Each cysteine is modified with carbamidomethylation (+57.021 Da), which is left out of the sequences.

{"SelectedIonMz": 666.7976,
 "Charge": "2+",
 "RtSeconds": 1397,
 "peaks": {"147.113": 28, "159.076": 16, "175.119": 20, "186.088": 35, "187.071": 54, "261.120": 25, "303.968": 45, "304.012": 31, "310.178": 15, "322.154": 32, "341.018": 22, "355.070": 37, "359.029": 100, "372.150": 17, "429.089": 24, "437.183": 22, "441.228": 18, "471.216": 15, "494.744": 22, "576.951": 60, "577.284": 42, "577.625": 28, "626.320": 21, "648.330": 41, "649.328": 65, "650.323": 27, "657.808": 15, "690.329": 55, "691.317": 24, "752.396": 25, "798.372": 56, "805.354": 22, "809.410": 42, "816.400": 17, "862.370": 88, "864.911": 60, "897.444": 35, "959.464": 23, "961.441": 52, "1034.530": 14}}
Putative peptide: GEGQVGDGPVDM[Oxidation]R (confidence 99%)
Mods: oxidation on M12; Mass error: +2.3 ppm; Backbone bonds with an ion: 8 of 12; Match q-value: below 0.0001; Species: Bos taurus; Neutral mass: 1331.581 Da; Order taken from the database: G1-E2, G3-Q4, G8-V10
Assigned peaks:
- a2, 159.076
- y1, 175.119
- b2, 187.071
- y2, 322.154
- b4, 372.150
- y3, 437.183
- b5, 471.216
- y6, 690.329
- y8-CH4SO, 798.372
- y7, 805.354
- y8, 862.370
- y9-CH4SO, 897.444
- y9, 961.441

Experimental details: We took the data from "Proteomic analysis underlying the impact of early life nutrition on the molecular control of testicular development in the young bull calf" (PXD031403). This sample is of Bos taurus origin. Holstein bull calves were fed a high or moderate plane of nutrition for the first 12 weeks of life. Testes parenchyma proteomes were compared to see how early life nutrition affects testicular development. Conditions of this sample: material: testes parenchyma. The protein sample was treated with trypsin for digestion. The fragmentation method was HCD, and the measurements were made on Q Exactive.